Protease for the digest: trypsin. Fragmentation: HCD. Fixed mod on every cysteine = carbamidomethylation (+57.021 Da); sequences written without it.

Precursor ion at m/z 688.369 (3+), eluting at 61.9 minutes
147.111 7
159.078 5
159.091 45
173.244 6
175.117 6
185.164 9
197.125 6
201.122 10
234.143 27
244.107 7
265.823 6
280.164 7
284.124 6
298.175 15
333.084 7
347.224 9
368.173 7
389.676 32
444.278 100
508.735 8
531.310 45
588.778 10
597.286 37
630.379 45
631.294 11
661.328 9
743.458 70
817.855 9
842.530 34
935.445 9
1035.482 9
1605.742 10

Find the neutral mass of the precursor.
Applying (m/z − 1.00728) × 3 yields 2062.085 Da.

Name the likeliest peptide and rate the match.
(carb)-GGPEKHEVTGWVLVSPLSK
Est. probability: 99%

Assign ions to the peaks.
mz,ion
147.111,y1
234.143,y2
347.224,y3
444.278,y4
531.310,y5
630.379,y6
743.458,y7
842.530,y8
389.676,b7²⁺
1035.482,b10
631.294,b6-H2O
201.122,int. VT
244.107,int. GW
280.164,int. SPL-H2O
284.124,int. GPE
298.175,int. SPL
159.091,Imm-W

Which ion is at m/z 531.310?
m/z: 531.310 | Ion: y5 | Description: the last 5 residues (SPLSK), charge 1+

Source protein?
Insulin-like growth factor-binding protein 7 (IGFBP7, Q16270), residues 222 to 240.

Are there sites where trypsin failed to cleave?
1 found, after K5.

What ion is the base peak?
At m/z 444.278 the ion is y4, which denotes the last 4 residues (PLSK), charge 1+.